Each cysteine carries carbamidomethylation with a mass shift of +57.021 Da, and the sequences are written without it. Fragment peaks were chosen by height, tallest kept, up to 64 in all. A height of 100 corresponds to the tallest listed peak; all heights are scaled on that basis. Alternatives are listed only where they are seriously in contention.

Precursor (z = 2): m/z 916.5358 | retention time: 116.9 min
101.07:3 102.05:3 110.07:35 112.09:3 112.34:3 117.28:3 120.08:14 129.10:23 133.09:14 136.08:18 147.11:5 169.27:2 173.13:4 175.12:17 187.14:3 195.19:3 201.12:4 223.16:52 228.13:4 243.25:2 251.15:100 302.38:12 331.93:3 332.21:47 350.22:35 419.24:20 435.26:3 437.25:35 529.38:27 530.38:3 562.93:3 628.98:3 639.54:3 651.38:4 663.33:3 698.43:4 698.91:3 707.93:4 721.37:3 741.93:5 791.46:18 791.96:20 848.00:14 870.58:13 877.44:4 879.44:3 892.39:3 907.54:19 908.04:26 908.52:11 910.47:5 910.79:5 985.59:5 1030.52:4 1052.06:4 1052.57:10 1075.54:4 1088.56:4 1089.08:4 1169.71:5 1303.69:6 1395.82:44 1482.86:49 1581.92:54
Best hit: HLVSPEALDLLDKLLR
Match probability: 99%
Competing matches: nothing close
Elemental formula: C83H142N22O24; Precursor error: +0.2 ppm; Intensity explained: 76%; From protein: Casein kinase II subunit alpha' (CSNK2A2, P19784); Location: 292-307; Organism: Homo sapiens; Observed mass: 1831.057 Da
Assignments:
immonium E	102.05
immonium H	110.07
immonium R-NH3	112.09
y1+	175.12
a2+	223.16
b2+	251.15
b3-H2O+	332.21
b3+	350.22
b4-H2O+	419.24
b4+	437.25
y4+	529.38
b6+	663.33
y12++	698.43
y13++	741.93
y14++	791.46
y14++ isotope	791.96
y15++	848.00
y7+	870.58
p-H2O++	907.54
p-NH3++	908.04
y8+	985.59
y10+	1169.71
b12+	1303.69
y12+	1395.82
y13+	1482.86
y14+	1581.92

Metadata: Sample source (organism): Homo sapiens. Experimental condition: material: cultured breast cancer cells. The proteins were cleaved with trypsin. Acquired with HCD fragmentation.